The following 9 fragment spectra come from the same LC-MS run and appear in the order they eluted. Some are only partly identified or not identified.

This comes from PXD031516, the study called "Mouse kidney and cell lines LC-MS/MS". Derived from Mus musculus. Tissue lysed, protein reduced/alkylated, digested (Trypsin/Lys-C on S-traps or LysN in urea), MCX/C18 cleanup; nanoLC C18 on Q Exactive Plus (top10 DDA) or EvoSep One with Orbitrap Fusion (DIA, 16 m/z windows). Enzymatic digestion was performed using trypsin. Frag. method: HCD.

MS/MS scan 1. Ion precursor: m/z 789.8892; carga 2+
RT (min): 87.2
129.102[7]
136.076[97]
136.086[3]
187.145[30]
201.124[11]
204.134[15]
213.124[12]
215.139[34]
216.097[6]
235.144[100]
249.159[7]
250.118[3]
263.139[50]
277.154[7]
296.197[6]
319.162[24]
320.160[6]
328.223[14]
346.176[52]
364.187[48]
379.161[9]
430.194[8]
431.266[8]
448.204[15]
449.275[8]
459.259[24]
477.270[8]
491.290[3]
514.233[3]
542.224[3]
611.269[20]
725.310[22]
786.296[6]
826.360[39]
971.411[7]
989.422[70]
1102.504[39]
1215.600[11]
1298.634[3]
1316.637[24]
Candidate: YVTLIYTNYEN[Deamidated]GK
Match probability: 99%
Peak annotations: 235.144 a2, 136.076 imm. Y, 989.422 y8, 346.176 b3-H2O, 263.139 b2, 364.187 b3, 826.360 y7, 1102.504 y9, 215.139 TL internal, 187.145 TL-CO internal, 319.162 y3, 459.259 b4-H2O, 1316.637 y11, 725.310 y6, 611.269 y5, 204.134 y2, 448.204 y4, 328.223 TLI internal, 201.124 VT internal, 1215.600 y10, 379.161 YTN internal, 430.194 y4-H2O, 477.270 b4, 449.275 a4, 249.159 IY-CO internal, 277.154 IY internal, 971.411 y8-H2O, 129.102 y1-H2O, 216.097 TN internal, 491.290 TLIY internal, 542.224 YTNY internal, 1298.634 y11-H2O

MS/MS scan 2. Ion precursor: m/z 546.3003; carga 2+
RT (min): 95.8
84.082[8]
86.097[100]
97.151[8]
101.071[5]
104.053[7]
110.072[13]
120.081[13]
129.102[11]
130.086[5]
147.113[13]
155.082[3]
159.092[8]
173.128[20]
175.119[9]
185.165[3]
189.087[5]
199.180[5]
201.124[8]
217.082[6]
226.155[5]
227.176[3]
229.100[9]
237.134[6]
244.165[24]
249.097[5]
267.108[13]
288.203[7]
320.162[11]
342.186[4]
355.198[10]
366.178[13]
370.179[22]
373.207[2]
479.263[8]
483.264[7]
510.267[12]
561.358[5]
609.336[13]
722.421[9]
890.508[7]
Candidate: C[Pyro-carbamidomethyl]LLLVHEPK
Match probability: 70%
Runners-up: anything else (30%)
Peak annotations: 86.097 imm. L/I, 244.165 y2, 370.179 b3, 267.108 HE internal, 110.072 imm. H, 366.178 VHE internal, 609.336 y5, 147.113 y1, 510.267 y4, 129.102 y1-H2O, 355.198 y3-H2O, 229.100 a2, 722.421 y6, 479.263 LVHE internal, 84.082 imm. K-NH3, 483.264 b4, 237.134 VH internal, 130.086 y1-NH3, 249.097 HE-H2O internal, 199.180 LL-CO internal, 226.155 y2-H2O, 342.186 a3, 227.176 LL internal, 373.207 y3

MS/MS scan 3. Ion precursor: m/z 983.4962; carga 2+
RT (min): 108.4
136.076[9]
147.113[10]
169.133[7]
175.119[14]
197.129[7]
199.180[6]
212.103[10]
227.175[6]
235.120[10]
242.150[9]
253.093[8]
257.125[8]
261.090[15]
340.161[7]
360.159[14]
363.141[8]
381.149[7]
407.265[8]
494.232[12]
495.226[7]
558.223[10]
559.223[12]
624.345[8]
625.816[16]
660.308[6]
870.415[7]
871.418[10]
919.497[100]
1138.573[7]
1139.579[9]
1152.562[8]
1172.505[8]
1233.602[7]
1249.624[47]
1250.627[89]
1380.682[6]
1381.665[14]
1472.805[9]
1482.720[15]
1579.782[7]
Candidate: ILQQTMPPEQ[Deamidated]SFFLER via the M+1 peak
Match probability: 65%
Runners-up: anything else (35%)
Peak annotations: 1250.627 y10, 625.816 y10 2+, 1482.720 y12, 175.119 y1, 1381.665 y11, 1233.602 y10-NH3, 227.175 b2, 199.180 a2

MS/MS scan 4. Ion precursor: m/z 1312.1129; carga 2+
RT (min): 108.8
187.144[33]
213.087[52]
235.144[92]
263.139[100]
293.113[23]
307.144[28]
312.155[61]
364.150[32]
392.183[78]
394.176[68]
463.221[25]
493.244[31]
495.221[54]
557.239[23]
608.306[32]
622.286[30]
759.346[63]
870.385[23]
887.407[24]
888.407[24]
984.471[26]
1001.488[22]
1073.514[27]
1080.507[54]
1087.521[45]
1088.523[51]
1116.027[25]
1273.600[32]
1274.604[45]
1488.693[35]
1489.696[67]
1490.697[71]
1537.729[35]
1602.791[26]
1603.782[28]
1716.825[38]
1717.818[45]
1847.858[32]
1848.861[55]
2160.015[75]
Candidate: VYEAPDVMN[Deamidated]LSQWSLQHEVSC[Carbamidomethyl]K via the M+2 peak
Match probability: 65%
Runners-up: VYEAPDVMNLSQ[Deamidated]WSLQHEVSC[Carbamidomethyl]K via the M+2 peak (20%); anything else (15%)
Peak annotations for the first candidate: 263.139 b2, 235.144 a2, 392.183 b3, 1490.697 y12 2nd isotope, 394.176 y3, 1489.696 y12 isotope, 759.346 y6, 312.155 PDV internal, 1848.861 y15 isotope, 213.087 PD internal, 1088.523 y9 isotope, 1274.604 y10 isotope, 1087.521 y9, 1488.693 y12, 364.150 YEA internal, 1847.858 y15, 1273.600 y10, 493.244 y4, 622.286 y5, 307.144 y2, 463.221 b4, 888.407 y7 isotope, 887.407 y7, 870.385 y7-NH3, 293.113 YE internal

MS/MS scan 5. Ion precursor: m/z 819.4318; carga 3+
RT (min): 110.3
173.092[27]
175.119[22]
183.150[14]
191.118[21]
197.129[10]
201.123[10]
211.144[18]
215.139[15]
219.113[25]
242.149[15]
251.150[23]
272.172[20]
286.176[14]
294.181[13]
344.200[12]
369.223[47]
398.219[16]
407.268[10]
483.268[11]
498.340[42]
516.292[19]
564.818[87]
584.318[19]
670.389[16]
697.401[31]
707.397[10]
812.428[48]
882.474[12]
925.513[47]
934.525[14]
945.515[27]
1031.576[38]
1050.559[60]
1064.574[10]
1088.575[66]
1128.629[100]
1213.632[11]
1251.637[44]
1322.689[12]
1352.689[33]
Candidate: AFLQFTTGC[Carbamidomethyl]STLPPGGLANLHPR via the M+1 peak
Match probability: 90%
Peak annotations: 1128.629 y11, 564.818 y11 2+, 1031.576 y10, 219.113 b2, 175.119 y1, 191.118 a2, 272.172 y2, 516.292 y10 2+, 242.149 GLA internal, 934.525 y9, 707.397 y6

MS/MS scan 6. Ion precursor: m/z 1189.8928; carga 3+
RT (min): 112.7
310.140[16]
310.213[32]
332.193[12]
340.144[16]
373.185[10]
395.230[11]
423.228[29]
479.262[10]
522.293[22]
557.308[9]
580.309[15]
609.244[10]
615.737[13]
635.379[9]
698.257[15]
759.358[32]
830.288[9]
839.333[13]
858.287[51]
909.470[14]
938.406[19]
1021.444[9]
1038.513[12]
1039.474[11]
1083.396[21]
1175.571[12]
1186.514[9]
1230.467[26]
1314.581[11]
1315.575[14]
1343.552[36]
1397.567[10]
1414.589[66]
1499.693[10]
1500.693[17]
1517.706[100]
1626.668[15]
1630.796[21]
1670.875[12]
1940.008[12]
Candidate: AHMEDNC[Carbamidomethyl]PQFLAPDPLVIPMNHETEVTFQGK via the M+2 peak
Match probability: 99%
Peak annotations: 1517.706 y13, 1414.589 b12, 858.287 b7, 1343.552 b11, 310.213 PLV internal, 759.358 y13 2+, 1230.467 b10, 522.293 PDPLV internal, 1083.396 b9, 1630.796 y14, 1500.693 y13-NH3, 340.144 b3, 310.140 PDP internal, 1626.668 b14, 698.257 b6, 580.309 y5, 909.470 y8, 615.737 b10 2+, 332.193 y3, 1940.008 y17, 1175.571 y10, 1038.513 y9, 479.262 y4, 373.185 PQF internal, 1499.693 y13-H2O, 1397.567 b12-NH3, 609.244 PMNHE internal, 635.379 PDPLVI internal, 557.308 PQFLA internal, 830.288 a7

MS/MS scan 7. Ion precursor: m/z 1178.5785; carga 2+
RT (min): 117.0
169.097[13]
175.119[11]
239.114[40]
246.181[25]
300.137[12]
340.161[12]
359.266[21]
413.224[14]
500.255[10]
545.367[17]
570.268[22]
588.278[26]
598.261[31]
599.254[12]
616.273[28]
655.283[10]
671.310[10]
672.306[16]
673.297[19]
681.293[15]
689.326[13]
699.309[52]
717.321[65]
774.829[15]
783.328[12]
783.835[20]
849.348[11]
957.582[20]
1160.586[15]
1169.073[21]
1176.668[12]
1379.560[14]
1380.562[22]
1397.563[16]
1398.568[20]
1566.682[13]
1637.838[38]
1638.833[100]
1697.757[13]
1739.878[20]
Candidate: ETFTHTPSYDMSPAMLSVLVK via the M+2 peak
Match probability: 90%
Peak annotations: 1638.833 y15 isotope, 717.321 b6, 699.309 b6-H2O, 239.114 TH internal, 1637.838 y15, 598.261 b5-H2O, 616.273 b5, 588.278 a5, 246.181 y2, 1380.562 b12-H2O isotope, 359.266 y3, 1398.568 b12 isotope, 783.835 b14 2+ isotope, 957.582 y9, 545.367 y5, 1397.563 b12, 1379.560 b12-H2O, 413.224 PAML internal, 169.097 PA internal, 689.326 a6, 300.137 PAM internal, 340.161 THT internal, 783.328 b14 2+, 500.255 PAMLS internal

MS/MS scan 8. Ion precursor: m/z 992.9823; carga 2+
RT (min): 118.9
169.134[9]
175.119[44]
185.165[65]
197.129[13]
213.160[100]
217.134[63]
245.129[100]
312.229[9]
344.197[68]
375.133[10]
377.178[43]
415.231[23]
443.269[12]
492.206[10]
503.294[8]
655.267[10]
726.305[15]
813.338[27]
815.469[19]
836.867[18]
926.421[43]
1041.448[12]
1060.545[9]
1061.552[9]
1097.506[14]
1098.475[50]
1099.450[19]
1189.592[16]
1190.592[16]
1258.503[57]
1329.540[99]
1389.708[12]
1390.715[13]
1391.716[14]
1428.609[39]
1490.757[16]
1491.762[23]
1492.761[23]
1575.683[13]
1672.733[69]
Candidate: VIVPFVAC[Carbamidomethyl]GDLSAYDSDR via the M+1 peak
Match probability: 99%
Peak annotations: 245.129 PF internal, 213.160 b2, 1329.540 y12, 1672.733 y15, 344.197 VPF internal, 185.165 a2, 217.134 PF-CO internal, 1258.503 y11, 1098.475 y10, 175.119 y1, 377.178 y3, 926.421 y8, 1428.609 y13, 813.338 y7, 1492.761 b14, 836.867 y15 2+, 726.305 y6, 1575.683 y14, 197.129 VP internal, 443.269 VPFV internal, 1041.448 y9, 492.206 y4, 655.267 y5, 312.229 b3, 169.134 VP-CO internal

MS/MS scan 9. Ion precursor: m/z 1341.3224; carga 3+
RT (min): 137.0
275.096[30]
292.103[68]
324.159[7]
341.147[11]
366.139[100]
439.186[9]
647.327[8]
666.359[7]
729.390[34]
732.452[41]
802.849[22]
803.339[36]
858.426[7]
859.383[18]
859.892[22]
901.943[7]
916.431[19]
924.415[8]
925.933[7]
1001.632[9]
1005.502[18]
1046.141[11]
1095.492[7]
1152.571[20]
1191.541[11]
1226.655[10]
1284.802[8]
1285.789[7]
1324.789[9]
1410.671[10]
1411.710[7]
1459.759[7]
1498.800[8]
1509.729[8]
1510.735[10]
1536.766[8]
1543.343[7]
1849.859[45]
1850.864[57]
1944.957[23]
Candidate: LLPPEDILPSPHC[Carbamidomethyl]MDDLLLPQDVEEFFEGPSEALR via the M+3 peak
Match probability: 50%
Runners-up: LLPPEDILPSPHC[Carbamidomethyl]MDDLLLPQ[Deamidated]DVEEFFEGPSEALR via the M+2 peak (5%); anything else (45%)
Peak annotations for the first candidate: 1850.864 y16 isotope, 1849.859 y16, 729.390 y7, 1944.957 y17-H2O, 1152.571 y10, 916.431 y16-H2O 2+, 1005.502 y9, 341.147 PQD internal, 1410.671 y12, 1510.735 y13 isotope, 439.186 PPED internal, 1509.729 y13, 324.159 PPE internal, 858.426 y8